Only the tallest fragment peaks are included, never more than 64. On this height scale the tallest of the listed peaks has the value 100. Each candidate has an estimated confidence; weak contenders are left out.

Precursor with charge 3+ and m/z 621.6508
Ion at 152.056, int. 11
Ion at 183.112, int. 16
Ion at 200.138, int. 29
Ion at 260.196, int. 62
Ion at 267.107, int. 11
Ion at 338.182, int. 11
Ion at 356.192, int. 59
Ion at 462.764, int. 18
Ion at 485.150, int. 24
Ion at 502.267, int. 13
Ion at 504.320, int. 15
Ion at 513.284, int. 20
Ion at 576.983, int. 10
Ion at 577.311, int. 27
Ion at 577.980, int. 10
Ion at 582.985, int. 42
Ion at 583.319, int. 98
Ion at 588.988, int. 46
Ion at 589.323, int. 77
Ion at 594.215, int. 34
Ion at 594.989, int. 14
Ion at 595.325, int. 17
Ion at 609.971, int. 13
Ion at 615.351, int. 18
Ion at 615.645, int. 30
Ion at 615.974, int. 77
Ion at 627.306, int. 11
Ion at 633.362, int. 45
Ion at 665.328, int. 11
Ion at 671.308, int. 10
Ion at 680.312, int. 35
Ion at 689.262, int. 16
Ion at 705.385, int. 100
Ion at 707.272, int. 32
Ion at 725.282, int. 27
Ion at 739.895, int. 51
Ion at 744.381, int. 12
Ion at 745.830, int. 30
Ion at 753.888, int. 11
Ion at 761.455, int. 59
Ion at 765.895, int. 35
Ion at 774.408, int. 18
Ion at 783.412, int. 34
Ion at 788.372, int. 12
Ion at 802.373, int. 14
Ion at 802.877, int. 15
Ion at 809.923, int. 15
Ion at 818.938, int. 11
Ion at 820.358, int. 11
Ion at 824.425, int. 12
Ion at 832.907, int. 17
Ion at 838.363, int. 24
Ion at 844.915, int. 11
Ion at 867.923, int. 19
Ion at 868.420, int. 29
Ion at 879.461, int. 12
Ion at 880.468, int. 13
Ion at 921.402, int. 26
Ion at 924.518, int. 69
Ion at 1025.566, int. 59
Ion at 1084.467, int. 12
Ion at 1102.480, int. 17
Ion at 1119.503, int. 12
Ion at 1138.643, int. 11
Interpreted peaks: 183.112: b2-NH3, 200.138: b2, 260.196: y2, 267.107: b5-H2O++, 356.192: b4-H3PO4, 462.764: y7++, 502.267: internal KEMI, 504.320: y4, 513.284: y8++, 588.988: precursor-H3PO4+++, 589.323: precursor-H3PO4+++ iso1, 615.351: y5-H2O, 615.645: precursor-H2O+++, 615.974: precursor-NH3+++, 627.306: b7-H3PO4, 633.362: y5, 671.308: b12-H2O++, 680.312: b12++, 705.385: y12++, 707.272: b7-H2O, 725.282: b7, 739.895: y13-H3PO4++, 745.830: b13++, 761.455: y6, 783.412: y14-H3PO4++, 802.373: b14++, 802.877: b14++ iso1, 809.923: b15-H3PO4++, 818.938: y15-H3PO4++, 820.358: b8-H2O, 838.363: b8, 867.923: y15++, 868.420: y15++ iso1, 921.402: b9-H2O, 924.518: y7, 1025.566: y8, 1084.467: b10-H2O, 1102.480: b10, 1138.643: y9
Candidates, best first:
#1 KASS[Phospho]PSSLTYKEMILK (0.95)
Modifications: phosphorylation on S4 | Calculated mass: 1861.9261 Da | Precursor error: +2.4 ppm | Bonds covered: 11 of 15 | Neutral mass: 1861.931 Da | Order not fixed by the main ion series: S3-S4, P5-S7, L15-K16

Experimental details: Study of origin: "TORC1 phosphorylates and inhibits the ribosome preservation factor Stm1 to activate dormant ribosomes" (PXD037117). Species in the dataset: Saccharomyces cerevisiae and Homo sapiens. Sample details: extract: phosphopeptides (Fe(III)-IMAC enrichment). Spectra were acquired on Orbitrap Fusion Lumos.